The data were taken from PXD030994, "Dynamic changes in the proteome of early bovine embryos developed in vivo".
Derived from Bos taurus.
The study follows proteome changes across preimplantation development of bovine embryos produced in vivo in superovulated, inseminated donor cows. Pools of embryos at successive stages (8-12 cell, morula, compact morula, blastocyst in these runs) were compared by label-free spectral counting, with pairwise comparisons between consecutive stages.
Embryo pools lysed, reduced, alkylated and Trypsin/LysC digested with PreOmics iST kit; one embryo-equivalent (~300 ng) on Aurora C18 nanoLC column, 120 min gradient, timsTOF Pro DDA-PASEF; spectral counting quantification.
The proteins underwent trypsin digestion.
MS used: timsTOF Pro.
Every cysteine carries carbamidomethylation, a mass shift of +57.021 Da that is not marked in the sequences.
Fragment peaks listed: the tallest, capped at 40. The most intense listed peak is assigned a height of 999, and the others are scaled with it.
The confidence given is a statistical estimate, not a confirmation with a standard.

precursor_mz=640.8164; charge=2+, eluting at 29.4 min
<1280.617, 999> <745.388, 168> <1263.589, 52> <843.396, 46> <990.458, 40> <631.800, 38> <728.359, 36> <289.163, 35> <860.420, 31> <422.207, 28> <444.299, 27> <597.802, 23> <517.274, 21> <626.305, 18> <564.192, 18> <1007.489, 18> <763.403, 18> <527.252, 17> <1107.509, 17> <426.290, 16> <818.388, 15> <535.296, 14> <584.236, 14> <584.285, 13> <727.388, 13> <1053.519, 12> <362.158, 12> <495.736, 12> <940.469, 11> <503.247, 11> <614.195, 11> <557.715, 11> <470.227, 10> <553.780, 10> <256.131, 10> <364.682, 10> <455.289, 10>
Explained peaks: 444.299 = y(3) +LRR | 745.388 = y(6) +GED | 860.420 = y(7) +D | 1007.489 = y(8) +F | 553.780 = y(9)++ +V | 426.290 = y(3)-H2O | 727.388 = y(6)-H2O | 728.359 = y(6)-NH3 | 364.682 = y(6)-NH3++ | 843.396 = y(7)-NH3 | 422.207 = y(7)-NH3++ | 990.458 = y(8)-NH3 | 495.736 = y(8)-NH3++ | 256.131 = b(3)-H2O | 631.800 = precursor-H2O++ | 1280.617 = precursor
Potential peptides:
1. SSVFDGEDLRR, very strong
Modifications: none | Error: +2.0 ppm | Explained intensity: 81% | Cleavages seen: 5 of 10 | Observed mass: 1279.618 Da